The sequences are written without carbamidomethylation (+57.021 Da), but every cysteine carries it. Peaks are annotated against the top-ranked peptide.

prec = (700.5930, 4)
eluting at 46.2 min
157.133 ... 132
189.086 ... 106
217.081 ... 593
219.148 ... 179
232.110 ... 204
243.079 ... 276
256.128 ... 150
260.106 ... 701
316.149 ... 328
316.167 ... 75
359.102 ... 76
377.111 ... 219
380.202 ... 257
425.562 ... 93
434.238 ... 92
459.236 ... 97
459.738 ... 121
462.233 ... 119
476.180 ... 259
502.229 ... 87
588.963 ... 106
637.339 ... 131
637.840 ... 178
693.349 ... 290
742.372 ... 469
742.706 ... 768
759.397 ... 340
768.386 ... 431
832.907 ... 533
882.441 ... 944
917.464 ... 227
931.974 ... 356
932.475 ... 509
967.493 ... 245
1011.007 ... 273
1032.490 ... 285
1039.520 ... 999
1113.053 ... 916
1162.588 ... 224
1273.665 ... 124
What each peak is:
931.974 → y(16)(2+)
967.493 → y(17)(2+) +A
1011.007 → y(18)(2+) +S
1039.520 → y(19)(2+) +G
693.349 → y(19)(3+)
1113.053 → y(20)(2+) +F
742.372 → y(20)(3+)
1162.588 → y(21)(2+) +V
260.106 → b(2) +VC
476.180 → b(4) +SE
882.441 → b(16)-H2O(2+)
232.110 → a(2)
189.086 → internal-SE-CO
217.081 → internal-SE
316.149 → internal-SEV
359.102 → internal-CSE-H2O
377.111 → internal-CSE
742.706 → y(20)(3+) iso1
932.475 → y(16)(2+) iso1
Sequences that fit:
#1 VCSEVFGSAIVEFDKIDSAP[Oxidation]EEKAR (30%)

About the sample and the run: Peptides were produced with trypsin as the protease. Spectra were recorded on Orbitrap Fusion Lumos using HCD fragmentation.